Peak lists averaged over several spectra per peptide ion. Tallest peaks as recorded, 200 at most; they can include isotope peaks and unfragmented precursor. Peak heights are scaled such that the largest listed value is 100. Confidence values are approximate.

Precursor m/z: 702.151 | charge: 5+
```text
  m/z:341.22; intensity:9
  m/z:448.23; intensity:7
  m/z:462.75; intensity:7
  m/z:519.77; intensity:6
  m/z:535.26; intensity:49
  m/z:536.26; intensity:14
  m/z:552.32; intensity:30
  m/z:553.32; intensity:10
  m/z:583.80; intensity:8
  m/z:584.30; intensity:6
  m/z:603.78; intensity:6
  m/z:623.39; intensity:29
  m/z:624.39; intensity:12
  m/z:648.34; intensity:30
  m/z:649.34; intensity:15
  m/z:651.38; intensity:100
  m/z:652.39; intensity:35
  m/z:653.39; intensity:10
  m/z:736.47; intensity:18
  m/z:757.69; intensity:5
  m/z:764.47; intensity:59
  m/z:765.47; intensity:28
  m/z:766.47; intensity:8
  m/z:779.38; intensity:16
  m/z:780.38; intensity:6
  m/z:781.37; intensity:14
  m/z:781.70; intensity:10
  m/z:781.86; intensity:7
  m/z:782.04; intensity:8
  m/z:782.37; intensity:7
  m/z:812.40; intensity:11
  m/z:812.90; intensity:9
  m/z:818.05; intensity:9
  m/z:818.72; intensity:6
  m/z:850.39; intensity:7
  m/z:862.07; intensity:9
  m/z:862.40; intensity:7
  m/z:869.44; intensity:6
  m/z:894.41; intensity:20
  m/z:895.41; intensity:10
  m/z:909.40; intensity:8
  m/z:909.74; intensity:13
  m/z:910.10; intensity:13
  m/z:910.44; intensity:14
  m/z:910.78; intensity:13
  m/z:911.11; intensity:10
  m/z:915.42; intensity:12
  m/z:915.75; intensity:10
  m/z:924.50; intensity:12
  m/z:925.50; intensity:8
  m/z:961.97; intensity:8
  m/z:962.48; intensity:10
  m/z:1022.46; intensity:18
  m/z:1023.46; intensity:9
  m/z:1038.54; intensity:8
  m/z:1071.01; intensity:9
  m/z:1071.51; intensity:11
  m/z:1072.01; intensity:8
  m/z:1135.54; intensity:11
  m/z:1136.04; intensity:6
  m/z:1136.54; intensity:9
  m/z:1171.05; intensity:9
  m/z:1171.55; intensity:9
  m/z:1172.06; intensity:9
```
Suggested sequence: ALRPGGVLC(+57.02)NQAESMWLHTHLIQDMLSIC(+57.02)R
ID confidence: 0.99
Formula: C150H244N46O43S4; Monoisotopic mass: 3505.7203 Da
Matched peaks:
* 341.22 = b_3+
* 448.23 = y_3+
* 462.75 = b_9++
* 519.77 = b_10++
* 535.26 = y_4+
* 536.26 = y_4+ isotope
* 552.32 = b_6+
* 553.32 = b_6+ isotope
* 583.80 = b_11++
* 584.30 = b_11++ isotope
* 623.39 = a_7+
* 624.39 = a_7+ isotope
* 648.34 = y_5+
* 649.34 = y_5+ isotope
* 651.38 = b_7+
* 652.39 = b_7+ isotope
* 653.39 = b_7+ 2nd isotope
* 736.47 = a_8+
* 764.47 = b_8+
* 765.47 = b_8+ isotope
* 766.47 = b_8+ 2nd isotope
* 779.38 = y_6+
* 780.38 = y_6+ isotope
* 812.40 = y_13++
* 812.90 = y_13++ isotope
* 894.41 = y_7+
* 895.41 = y_7+ isotope
* 910.10 = b_24+++
* 910.44 = b_24+++ isotope
* 910.78 = b_24+++ 2nd isotope
* 911.11 = b_24+++ 3rd isotope
* 924.50 = b_9+
* 925.50 = b_9+ isotope
* 961.97 = y_15++
* 962.48 = y_15++ isotope
* 1022.46 = y_8+
* 1023.46 = y_8+ isotope
* 1038.54 = b_10+
* 1071.01 = y_17++
* 1071.51 = y_17++ isotope
* 1072.01 = y_17++ 2nd isotope
* 1135.54 = y_9+
* 1136.54 = y_9+ isotope
* 1171.05 = y_19++
* 1171.55 = y_19++ isotope
* 1172.06 = y_19++ 2nd isotope

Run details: Organism(s): Zea mays. Fragmentation technique: CID.